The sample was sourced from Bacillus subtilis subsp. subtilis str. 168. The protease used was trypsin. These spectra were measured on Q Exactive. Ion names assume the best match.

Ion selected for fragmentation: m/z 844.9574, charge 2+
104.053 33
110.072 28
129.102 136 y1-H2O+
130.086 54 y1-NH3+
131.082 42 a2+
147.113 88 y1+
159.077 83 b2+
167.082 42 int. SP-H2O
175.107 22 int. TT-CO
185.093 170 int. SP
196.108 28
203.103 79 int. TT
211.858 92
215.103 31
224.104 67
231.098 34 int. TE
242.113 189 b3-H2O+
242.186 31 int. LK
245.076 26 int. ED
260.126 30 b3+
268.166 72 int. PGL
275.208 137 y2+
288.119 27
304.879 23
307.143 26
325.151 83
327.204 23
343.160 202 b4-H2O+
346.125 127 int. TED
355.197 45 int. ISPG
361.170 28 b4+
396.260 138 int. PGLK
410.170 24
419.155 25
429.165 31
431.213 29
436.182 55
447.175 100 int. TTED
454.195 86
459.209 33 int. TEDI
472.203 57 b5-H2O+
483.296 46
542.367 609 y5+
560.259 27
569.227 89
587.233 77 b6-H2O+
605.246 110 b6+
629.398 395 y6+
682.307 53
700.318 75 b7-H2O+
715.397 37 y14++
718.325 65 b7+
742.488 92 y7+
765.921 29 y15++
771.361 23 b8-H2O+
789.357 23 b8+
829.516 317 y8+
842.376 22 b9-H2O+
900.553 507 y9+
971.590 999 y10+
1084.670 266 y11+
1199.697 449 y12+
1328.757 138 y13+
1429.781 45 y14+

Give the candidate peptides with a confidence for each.
#1 GTTTEDIAASISPGLKK 99%